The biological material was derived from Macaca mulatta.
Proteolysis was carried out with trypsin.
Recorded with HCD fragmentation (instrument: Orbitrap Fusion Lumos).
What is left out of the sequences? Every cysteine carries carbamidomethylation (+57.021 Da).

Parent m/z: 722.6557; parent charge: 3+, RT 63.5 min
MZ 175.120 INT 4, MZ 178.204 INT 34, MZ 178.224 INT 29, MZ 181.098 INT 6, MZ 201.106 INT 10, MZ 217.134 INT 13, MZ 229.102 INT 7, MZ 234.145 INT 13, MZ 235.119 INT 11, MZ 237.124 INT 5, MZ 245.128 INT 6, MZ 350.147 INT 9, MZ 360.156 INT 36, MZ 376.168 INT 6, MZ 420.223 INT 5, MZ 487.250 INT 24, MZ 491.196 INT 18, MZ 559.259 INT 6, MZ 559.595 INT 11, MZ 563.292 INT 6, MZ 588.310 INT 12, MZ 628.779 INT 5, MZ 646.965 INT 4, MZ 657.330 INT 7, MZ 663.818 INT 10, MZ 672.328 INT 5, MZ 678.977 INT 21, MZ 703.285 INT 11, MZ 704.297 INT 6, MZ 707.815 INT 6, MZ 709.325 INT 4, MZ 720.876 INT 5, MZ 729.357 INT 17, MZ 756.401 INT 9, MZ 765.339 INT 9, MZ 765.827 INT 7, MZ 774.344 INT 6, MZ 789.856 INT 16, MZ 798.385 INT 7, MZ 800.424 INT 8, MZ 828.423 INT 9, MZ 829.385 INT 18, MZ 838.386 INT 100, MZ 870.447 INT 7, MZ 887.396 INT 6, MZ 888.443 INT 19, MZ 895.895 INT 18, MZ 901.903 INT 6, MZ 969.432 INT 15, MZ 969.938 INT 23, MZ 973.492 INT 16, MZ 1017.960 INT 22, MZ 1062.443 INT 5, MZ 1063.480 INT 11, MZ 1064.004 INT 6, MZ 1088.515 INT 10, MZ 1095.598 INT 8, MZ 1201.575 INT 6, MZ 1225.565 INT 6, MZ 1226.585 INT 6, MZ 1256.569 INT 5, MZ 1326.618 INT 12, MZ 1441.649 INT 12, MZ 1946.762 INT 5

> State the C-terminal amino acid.
It is lysine (K).

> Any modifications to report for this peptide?
No, there is none to report.

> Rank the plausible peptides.
MPFDPHDTHDSRFYWSK [0.99]

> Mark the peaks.
201.106: a2; 217.134: internal PF-CO; 229.102: b2; 234.145: y2; 235.119: internal PH; 245.128: internal PF; 350.147: internal YW; 360.156: internal PFD; 376.168: b3; 420.223: y3; 487.250: y7++; 491.196: b4; 663.818: y10++; 678.977: y16+++; 789.856: y12++; 829.385: y13-H2O++; 838.386: y13++; 887.396: y14-NH3++; 895.895: y14++; 969.432: y15++; 969.938: y15++ 13C; 973.492: y7; 1017.960: y16++; 1088.515: y8; 1225.565: y9; 1326.618: y10; 1441.649: y11